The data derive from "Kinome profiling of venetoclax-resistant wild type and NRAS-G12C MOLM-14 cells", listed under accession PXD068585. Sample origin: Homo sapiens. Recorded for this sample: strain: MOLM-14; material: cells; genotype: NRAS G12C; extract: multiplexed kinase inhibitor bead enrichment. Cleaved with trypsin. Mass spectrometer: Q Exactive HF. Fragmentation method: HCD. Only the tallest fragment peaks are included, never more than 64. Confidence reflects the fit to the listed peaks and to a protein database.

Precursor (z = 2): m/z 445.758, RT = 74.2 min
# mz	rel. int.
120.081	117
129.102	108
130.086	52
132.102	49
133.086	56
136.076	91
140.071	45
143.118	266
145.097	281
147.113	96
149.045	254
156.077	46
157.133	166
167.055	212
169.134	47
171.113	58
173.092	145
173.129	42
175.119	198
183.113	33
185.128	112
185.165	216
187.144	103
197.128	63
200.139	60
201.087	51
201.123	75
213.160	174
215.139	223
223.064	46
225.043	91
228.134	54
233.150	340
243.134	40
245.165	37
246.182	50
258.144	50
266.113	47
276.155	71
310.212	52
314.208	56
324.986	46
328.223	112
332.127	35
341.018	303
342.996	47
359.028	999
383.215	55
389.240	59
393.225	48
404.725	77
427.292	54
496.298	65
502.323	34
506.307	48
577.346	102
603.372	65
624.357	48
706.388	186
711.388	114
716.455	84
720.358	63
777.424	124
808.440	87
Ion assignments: 175.119 -> y1, 706.388 -> y6, 157.133 -> a2, 777.424 -> y7, 120.081 -> F immonium, 185.128 -> b2, 577.346 -> y5, 506.307 -> y4, 393.225 -> y3
Match: LAEALAFR
Posterior probability: 0.99
Modifications: none; Matched intensity: 15%; Protein: Integrator complex subunit 1 (INTS1, Q8N201); Protein's organism: Homo sapiens